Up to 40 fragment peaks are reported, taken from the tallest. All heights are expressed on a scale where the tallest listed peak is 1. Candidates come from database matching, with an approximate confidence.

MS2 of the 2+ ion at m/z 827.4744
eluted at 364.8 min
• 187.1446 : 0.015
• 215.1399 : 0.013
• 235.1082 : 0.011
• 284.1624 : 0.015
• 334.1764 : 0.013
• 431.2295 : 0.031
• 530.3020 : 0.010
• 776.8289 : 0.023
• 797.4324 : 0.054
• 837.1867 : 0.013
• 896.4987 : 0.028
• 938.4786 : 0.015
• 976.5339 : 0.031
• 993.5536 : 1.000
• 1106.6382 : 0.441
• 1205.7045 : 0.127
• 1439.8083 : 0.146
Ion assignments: y_7 at 797.43, y_8 +V at 896.50, y_9 +P at 993.55, y_10 +L at 1106.64, y_11 +V at 1205.70, y_13 +SF at 1439.81, b_2 +TL at 215.14, y_9-NH3 at 976.53, b_3-H2O at 284.16, b_4-H2O at 431.23, b_5-H2O at 530.30, a_2 at 187.14, int. SF at 235.11, int. SFV at 334.18
Best match: TLSFVLPVGAFSLFR
P(correct): 90%
Formula: C81H124N18O19
Calculated mass: 1652.9290 Da
Explained intensity: 97%
Backbone bonds with an ion: 6 of 14
Source protein: TPR domain-containing protein (BN1205_015880, B9Q5A1)
Position in protein: 347-361
Protein's organism: Toxoplasma gondii
Residues the ladder does not order: T1-L2, S3-F4, G9-R15

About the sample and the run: The study covers Homo sapiens and Toxoplasma gondii RH. Sample details: strain: RH AP2XII-1 mAID / AP2XI-2 mAID; material: infected human foreskin fibroblast cells; genotype: AP2XII-1 and AP2XI-2 conditional double knockdown (auxin-inducible degron); treatment: indole-3-acetic acid (AP2 depletion); time: 48 h; medium: DMEM with 10% fetal bovine serum. Protein cleavage by trypsin. Acquisition instrument: Q Exactive HF.